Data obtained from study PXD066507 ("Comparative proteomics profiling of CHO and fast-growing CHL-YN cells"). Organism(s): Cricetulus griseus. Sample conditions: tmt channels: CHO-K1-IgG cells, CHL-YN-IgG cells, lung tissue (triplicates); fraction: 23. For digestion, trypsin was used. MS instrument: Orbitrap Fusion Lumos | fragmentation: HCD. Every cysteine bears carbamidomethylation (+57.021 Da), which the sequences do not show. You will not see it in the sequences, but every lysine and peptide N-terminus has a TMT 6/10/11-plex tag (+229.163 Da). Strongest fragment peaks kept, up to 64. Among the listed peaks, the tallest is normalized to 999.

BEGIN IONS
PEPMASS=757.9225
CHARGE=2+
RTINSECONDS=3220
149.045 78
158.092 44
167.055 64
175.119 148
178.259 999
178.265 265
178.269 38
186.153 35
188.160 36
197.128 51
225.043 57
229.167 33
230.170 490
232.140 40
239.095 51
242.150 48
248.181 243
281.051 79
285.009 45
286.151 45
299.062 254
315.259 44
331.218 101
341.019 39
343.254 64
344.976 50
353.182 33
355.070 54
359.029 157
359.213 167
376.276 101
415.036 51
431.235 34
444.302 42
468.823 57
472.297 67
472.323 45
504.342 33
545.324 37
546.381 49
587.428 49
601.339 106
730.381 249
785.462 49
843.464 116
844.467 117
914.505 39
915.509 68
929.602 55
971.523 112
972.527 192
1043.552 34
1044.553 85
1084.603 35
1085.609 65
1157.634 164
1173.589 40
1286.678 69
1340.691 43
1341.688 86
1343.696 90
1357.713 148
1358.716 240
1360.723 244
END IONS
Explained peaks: 158.092 y1-NH3 | 175.119 y1 | 230.170 tag ion | 286.151 y2-NH3 | 331.218 a1 | 359.213 b1 | 431.235 y3 | 444.302 a2 | 472.297 b2 | 601.339 b3 | 730.381 b4 | 785.462 y6 | 843.464 b5 | 844.467 b5 M+1 | 914.505 y7 | 971.523 b6 | 1043.552 y8 | 1084.603 b7
Plausible peptides:
- ELEELQLQQR | confident
Chemical formula: C62[13C]4H112N17[15N]O22
Calculated mass: 1513.8303 Da
Explained intensity: 29%
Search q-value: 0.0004
Protein's organism: Cricetulus griseus